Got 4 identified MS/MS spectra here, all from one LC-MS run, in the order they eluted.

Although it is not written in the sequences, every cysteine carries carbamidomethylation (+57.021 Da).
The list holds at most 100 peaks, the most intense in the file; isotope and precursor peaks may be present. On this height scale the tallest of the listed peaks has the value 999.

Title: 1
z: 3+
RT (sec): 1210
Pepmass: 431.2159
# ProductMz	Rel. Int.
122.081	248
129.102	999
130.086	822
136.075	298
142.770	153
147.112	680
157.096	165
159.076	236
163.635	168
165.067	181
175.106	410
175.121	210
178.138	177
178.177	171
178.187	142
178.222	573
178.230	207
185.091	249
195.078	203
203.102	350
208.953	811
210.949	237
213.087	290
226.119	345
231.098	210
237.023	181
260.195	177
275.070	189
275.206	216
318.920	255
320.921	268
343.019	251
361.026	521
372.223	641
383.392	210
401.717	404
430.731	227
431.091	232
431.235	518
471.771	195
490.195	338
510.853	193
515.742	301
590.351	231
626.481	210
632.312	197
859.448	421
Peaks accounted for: y1-H2O 129.102; y1-NH3 130.086; y1 147.112; a2 175.106; b2-H2O 185.091; b2 203.102; y2 275.206; y7++ 401.717; y5 590.351; y8 859.448
Interpretation: TTETGPDSEVKK
Confidence in the match: firm
Other candidates: none found

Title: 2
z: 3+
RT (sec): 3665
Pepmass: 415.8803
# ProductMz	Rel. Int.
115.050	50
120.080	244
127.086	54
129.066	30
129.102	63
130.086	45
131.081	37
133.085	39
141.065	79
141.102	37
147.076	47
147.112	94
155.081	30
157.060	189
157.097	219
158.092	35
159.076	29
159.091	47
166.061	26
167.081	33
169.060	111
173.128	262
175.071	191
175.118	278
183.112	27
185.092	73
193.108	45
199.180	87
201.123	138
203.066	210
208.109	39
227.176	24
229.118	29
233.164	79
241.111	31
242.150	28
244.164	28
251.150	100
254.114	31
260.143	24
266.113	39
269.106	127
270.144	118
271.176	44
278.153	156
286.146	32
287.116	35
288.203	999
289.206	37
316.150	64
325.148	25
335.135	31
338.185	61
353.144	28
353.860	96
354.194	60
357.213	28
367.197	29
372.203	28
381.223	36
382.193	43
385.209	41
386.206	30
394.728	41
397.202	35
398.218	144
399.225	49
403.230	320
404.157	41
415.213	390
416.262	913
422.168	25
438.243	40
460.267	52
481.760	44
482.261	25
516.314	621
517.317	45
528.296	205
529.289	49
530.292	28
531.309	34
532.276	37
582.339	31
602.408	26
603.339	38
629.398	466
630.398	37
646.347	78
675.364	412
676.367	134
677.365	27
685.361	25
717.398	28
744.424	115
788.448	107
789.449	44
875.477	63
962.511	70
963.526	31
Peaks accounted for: immonium F 120.080; y1-H2O 129.102; y1-NH3 130.086; y1 147.112; a2 159.076; b2-H2O 169.060; y3++ 208.109; y2-H2O 260.143; b3-H2O 266.113; y2 278.153; y5++ 338.185; b4-H2O 353.144; y9+++ 353.860; y9+++ isotope 354.194; int(IHM) 382.193; int(PSSL) 385.209; y6++ 394.728; y3-H2O 397.202; int(FIH) 398.218; int(FIH) isotope 399.225; y7++ 438.243; y8++ 481.760; y8++ isotope 482.261; y4 528.296; int(PSSLF) 532.276; y5 675.364; y5 isotope 676.367; y5 2nd isotope 677.365; y6 788.448; y6 isotope 789.449; y7 875.477; y8 962.511
Interpretation: EGPSSLFIHMK
Confidence in the match: firm
Other candidates: none found
Likely co-fragmented peptide: SDILDLR (2+, m/z 416.23): y1 175.118; b2 203.066; y2 288.203; b3 316.150; y3 403.230; y4 516.314; y5 629.398; y6 744.424

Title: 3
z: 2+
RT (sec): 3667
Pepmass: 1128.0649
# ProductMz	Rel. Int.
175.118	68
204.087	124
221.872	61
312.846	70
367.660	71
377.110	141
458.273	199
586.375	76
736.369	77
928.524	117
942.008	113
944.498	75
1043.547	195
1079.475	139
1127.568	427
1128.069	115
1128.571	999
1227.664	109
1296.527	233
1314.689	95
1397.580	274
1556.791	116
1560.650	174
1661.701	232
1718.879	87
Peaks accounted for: y1 175.118; y4 458.273; y5 586.375; y9 928.524; y10 1043.547; precursor++ 1128.069; y12 1227.664; y13 1314.689; y15 1556.791
Interpretation: TVTSFYNQSAIDAAAEKPSVR
Confidence in the match: good
Other candidates: none found
Likely co-fragmented peptide: TCDAFTYTGCGGNDNNFVSR (2+, m/z 1128.46): b3 377.110; y6 736.369; y12 1296.527; y13 1397.580; y14 1560.650; y15 1661.701

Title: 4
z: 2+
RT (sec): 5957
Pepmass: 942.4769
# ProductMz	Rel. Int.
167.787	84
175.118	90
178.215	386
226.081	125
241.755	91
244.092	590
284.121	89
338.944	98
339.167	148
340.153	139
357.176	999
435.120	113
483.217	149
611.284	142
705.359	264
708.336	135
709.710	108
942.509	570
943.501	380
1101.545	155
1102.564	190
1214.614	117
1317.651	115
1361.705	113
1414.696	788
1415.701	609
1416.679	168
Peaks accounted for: b2-H2O 226.081; b2 244.092; int(PAD) 284.121; b3-H2O 339.167; b3-NH3 340.153; b3 357.176; int(PADQA) 483.217; y6 705.359; y12 1317.651; y13 1414.696; y13 isotope 1415.701
Interpretation: QDLLPADQAQVLNEMAK
Confidence in the match: good
Other candidates: none found

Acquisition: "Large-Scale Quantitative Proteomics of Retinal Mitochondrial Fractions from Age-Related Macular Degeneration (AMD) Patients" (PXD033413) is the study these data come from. The sample originates from Homo sapiens. Proteins were proteolysed with trypsin. Instrument: Orbitrap Fusion Lumos.